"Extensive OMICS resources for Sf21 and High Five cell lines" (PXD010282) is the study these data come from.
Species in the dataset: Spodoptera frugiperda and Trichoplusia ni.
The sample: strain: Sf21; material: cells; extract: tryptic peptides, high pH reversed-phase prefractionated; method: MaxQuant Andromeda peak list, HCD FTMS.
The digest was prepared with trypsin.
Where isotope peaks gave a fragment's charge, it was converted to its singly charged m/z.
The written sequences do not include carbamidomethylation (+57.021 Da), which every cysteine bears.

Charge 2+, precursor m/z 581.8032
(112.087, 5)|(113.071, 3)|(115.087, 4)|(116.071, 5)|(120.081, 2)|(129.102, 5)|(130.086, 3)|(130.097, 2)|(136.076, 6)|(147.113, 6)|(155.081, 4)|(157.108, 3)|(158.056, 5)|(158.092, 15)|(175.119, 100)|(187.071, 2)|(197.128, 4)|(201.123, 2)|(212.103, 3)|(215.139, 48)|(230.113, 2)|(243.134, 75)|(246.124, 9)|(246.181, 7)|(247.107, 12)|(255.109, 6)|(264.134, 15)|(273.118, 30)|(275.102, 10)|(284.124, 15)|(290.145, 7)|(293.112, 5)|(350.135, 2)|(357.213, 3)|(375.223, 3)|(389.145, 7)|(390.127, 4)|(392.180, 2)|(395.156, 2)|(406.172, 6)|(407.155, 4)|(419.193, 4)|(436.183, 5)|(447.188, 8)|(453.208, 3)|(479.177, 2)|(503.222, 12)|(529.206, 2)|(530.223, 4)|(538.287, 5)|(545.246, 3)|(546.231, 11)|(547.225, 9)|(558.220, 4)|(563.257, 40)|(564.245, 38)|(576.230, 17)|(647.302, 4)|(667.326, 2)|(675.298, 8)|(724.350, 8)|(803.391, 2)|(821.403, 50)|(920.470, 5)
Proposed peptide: LEVPGEYEVK [confident, 99%]
Intensity explained: 40% | Taxon: Spodoptera frugiperda | Neutral mass: 1161.592 Da | Order not shown by the fragments: L1-E2
Assignments:
129.102 y(1)-18
130.086 y(1)-17
136.076 immonium Y
147.113 y(1)
215.139 a(2)
243.134 b(2)
246.181 y(2)
284.124 internal PGE
350.135 internal GEY
357.213 y(3)-18
375.223 y(3)
392.180 internal YEV
447.188 internal PGEY
479.177 internal GEYE
538.287 y(4)
576.230 internal PGEYE
667.326 y(5)
675.298 internal PGEYEV
724.350 y(6)
803.391 y(7)-18
821.403 y(7)
920.470 y(8)